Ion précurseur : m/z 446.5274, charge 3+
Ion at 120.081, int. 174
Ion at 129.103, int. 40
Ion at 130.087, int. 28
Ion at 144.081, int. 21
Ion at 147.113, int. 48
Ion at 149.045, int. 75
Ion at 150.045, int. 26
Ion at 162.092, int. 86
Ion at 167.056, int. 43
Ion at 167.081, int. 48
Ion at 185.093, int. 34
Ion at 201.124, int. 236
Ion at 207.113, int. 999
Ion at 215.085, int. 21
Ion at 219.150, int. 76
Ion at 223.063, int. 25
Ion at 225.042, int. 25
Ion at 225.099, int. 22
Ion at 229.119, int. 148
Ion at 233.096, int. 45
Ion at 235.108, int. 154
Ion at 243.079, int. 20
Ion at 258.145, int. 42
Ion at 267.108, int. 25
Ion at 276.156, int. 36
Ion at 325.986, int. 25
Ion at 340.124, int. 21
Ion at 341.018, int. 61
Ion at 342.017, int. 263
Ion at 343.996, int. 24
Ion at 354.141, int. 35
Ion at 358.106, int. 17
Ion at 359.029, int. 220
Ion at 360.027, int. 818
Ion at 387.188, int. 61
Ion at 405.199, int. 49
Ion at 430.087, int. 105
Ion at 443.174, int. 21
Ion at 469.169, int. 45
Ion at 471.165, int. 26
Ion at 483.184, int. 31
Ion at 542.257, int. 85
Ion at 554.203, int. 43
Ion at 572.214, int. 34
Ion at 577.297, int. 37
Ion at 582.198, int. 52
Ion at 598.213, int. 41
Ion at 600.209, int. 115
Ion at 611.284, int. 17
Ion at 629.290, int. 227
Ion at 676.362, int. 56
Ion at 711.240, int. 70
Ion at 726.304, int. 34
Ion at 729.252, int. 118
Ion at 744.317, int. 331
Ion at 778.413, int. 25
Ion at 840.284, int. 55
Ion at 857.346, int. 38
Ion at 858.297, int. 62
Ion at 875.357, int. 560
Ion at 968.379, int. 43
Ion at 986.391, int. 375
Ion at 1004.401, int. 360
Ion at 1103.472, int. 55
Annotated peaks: F immonium = 120.08 | y1-H2O = 129.10 | y1-NH3 = 130.09 | y1 = 147.11 | int(VE-CO) = 201.12 | a2 = 207.11 | int(SH) = 225.10 | int(VE) = 229.12 | b2 = 235.11 | y2-H2O = 258.15 | int(HE) = 267.11 | y2 = 276.16 | int(DSH) = 340.12 | int(SHE) = 354.14 | y3-H2O = 387.19 | y3 = 405.20 | int(DSHE) = 469.17 | int(MDSH) = 471.17 | int(SHEE) = 483.18 | y4 = 542.26 | y5-H2O = 611.28 | y5 = 629.29 | y6-H2O = 726.30 | y6 = 744.32 | y7-H2O = 857.35 | y7 = 875.36 | y8-H2O = 986.39 | y8 = 1004.40 | y9 = 1103.47
Possible identities:
* SFVEMDSHEEK (high)
Chemical formula: C56H84N14O22S | Error: -0.1 ppm | Matched intensity: 60% | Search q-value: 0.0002 | Order not fixed by the main ion series: S1-F2

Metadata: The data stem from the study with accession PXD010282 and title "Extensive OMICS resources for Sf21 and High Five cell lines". Species listed for the study: Spodoptera frugiperda and Trichoplusia ni. Conditions of this sample: strain: High Five; material: cells; extract: tryptic peptides, high pH reversed-phase prefractionated; method: MaxQuant Andromeda peak list, HCD FTMS. The enzyme used for digestion was trypsin. Processing: isotope clusters collapsed and converted to charge 1; other peaks left as measured.